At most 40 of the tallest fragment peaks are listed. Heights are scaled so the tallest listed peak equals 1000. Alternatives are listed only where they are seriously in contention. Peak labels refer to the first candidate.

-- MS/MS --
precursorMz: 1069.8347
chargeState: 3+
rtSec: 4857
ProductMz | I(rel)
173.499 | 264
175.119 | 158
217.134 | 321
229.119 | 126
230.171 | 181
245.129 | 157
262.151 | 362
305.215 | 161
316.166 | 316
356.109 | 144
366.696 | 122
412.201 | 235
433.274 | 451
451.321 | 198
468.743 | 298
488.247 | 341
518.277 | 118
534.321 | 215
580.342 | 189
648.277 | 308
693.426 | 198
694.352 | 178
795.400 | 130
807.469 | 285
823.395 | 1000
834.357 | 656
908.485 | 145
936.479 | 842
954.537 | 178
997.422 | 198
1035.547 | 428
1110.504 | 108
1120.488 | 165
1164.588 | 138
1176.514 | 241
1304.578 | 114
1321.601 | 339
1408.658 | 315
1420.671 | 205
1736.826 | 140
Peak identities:
| m/z | ion |
|---|---|
| 175.12 | y1 +R |
| 262.15 | y2 +S |
| 488.25 | y4 +PE |
| 648.28 | y5 +C(cam) |
| 834.36 | y6 +W |
| 997.42 | y7 +Y |
| 1110.50 | y8 +I |
| 433.27 | b1 +(tmtpro)-Q |
| 534.32 | b2 +T |
| 694.35 | b3 +C(cam) |
| 823.40 | b4 +E |
| 936.48 | b5 +I |
| 1035.55 | b6 +V |
| 1164.59 | b7 +E |
| 1408.66 | b9 +ED |
| 1321.60 | y10-CH4SO |
| 1420.67 | y11-CH4SO |
| 795.40 | a4 |
| 908.49 | a5 |
| 217.13 | int PF-CO |
| 229.12 | int VE |
| 245.13 | int PF |
| 316.17 | int PFA |
| 305.22 | cleaved tag |
Interpretation: (tmtpro)-QTC(cam)EIVEEDPFAVQM(ox)IYWC(cam)PESR (very strong)
Modifications: a TMTpro tag on the N-terminus, carbamidomethylation on C3, oxidation on M15 and carbamidomethylation on C19; Formula: C134[13C]7H212N32[15N]2O45S3; Theoretical neutral mass: 3206.4683 Da; Error: +4.3 ppm; Intensity explained: 71%; Backbone bonds with an ion: 15 of 22; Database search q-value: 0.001; Protein: Syntaxin binding protein 5L (Stxbp5l, D3ZU84); Position in protein: 504-526; Order not fixed by the main ion series: E8-D9, P10-M15, P20-E21

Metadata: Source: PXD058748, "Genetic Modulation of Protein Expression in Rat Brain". This sample is of Rattus norvegicus origin. Sample conditions: material: whole brain. Protein cleavage by trypsin. Fragmentation was carried out by HCD, with Orbitrap Fusion as the instrument.